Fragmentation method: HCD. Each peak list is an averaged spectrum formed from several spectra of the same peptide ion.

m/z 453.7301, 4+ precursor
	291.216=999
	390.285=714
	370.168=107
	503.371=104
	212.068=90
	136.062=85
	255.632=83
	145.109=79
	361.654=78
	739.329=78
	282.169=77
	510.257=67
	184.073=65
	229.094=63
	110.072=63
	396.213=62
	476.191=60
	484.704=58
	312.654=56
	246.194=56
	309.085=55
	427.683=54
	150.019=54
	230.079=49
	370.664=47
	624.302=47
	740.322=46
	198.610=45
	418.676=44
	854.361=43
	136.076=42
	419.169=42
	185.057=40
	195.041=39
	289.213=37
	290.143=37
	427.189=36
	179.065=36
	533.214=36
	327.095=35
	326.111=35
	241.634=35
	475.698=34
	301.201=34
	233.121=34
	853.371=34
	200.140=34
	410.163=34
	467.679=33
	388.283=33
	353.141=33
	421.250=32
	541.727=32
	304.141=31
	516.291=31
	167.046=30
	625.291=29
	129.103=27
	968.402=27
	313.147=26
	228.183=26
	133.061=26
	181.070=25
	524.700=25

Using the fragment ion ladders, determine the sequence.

The neutral mass calculated from the precursor m/z 453.7301 and charge 4+ is 1810.891 Da.

Start at 19.018 (water plus a proton) and follow the y series from the C-terminus:
y1 291.216: +272.198 = K(+144.10)
y2 390.285: +99.069 = V
y3 503.371: +113.086 = L/I
Difference between MH+ and the last y ion: 1308.53 = unidentified residues

In the b series, reading runs from the N-terminus and begins at a proton (1.007):
b1 282.169: +281.162 = H with the terminal +144.10
b2 396.213: +114.044 = N
b3 510.257: +114.044 = N
b4 624.302: +114.045 = N
b5 739.329: +115.027 = D
b6 853.371: +114.042 = N

Joining the ladders at b 853.371 and y 503.371: 456.16 = unidentified residues

So far the sequence reads (+144.10)-HNNNDN{456.16}LVK(+144.10), with masses in place of the unread parts. L is written for L/I.

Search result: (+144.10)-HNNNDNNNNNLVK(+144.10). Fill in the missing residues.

Gap 456.16 -> NNNN (456.172)
Calculated mass 1810.891 Da; observed 1810.891 Da.

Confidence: 0.99
Assignments:
| m/z | ion |
|---|---|
| 291.216 | y1 +K(+144.10) |
| 390.285 | y2 +V |
| 503.371 | y3 +L |
| 282.169 | b1 +(+144.10)-H |
| 396.213 | b2 +N |
| 198.610 | b2 2+ |
| 510.257 | b3 +N |
| 255.632 | b3 2+ |
| 624.302 | b4 +N |
| 312.654 | b4 2+ |
| 739.329 | b5 +D |
| 370.168 | b5 2+ |
| 853.371 | b6 +N |
| 427.189 | b6 2+ |
| 304.141 | b4-NH3 2+ |
| 361.654 | b5-NH3 2+ |
| 418.676 | b6-NH3 2+ |
| 475.698 | b7-NH3 2+ |
| 229.094 | int NN |
| 230.079 | int ND |
| 110.072 | imm H |
| 145.109 | cleaved tag |
| 370.664 | b5 2+ isotope |
| 740.322 | b5 isotope |